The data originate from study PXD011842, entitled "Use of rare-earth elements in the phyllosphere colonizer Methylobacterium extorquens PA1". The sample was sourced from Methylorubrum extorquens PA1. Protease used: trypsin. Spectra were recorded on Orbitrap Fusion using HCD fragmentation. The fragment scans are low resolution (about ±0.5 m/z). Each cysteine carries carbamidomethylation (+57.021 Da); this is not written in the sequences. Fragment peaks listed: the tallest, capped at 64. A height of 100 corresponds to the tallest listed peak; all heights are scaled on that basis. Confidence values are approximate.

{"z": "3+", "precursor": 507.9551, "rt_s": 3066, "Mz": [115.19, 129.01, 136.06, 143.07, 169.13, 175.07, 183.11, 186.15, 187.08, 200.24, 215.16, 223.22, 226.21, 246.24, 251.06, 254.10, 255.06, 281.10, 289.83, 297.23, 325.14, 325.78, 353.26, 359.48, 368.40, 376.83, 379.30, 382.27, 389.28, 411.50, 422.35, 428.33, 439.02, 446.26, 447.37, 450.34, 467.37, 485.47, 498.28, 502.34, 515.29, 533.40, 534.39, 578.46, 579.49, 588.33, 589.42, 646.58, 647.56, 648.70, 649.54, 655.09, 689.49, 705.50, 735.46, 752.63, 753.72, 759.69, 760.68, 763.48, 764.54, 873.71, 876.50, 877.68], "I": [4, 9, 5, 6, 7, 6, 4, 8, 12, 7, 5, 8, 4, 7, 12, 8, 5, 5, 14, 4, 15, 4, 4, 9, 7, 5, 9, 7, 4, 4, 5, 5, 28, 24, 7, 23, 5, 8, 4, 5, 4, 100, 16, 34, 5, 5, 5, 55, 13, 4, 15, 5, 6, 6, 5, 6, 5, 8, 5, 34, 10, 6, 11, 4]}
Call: HLGAAQANLLSGTLR [0.99]
Molecular formula: C65H112N22O20
Calculated monoisotopic mass: 1520.8423 Da
Matched intensity: 68%
Backbone bonds with an ion: 11 of 14
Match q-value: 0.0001
Protein: Formylmethanofuran dehydrogenase subunit C (Mext_1824, A0ABF7PFK3)
Measured neutral mass: 1520.843 Da
Stretches of unproven order: H1-L2, G3-A4, T13-L14
Identified fragments: y_1 175.07, a_2 223.22, b_2 251.06, b_6++ 289.83, b_7++ 325.14, b_4 379.30, b_8++ 382.27, y_3 389.28, b_9++ 439.02, y_4 446.26, y_4 isotope 447.37, b_5 450.34, y_5 533.40, y_5 isotope 534.39, b_6 578.46, b_6 isotope 579.49, y_6 646.58, y_6 isotope 647.56, b_7 649.54, y_7 759.69, b_8 763.48, b_8 isotope 764.54, y_8 873.71, b_9 876.50, b_9 isotope 877.68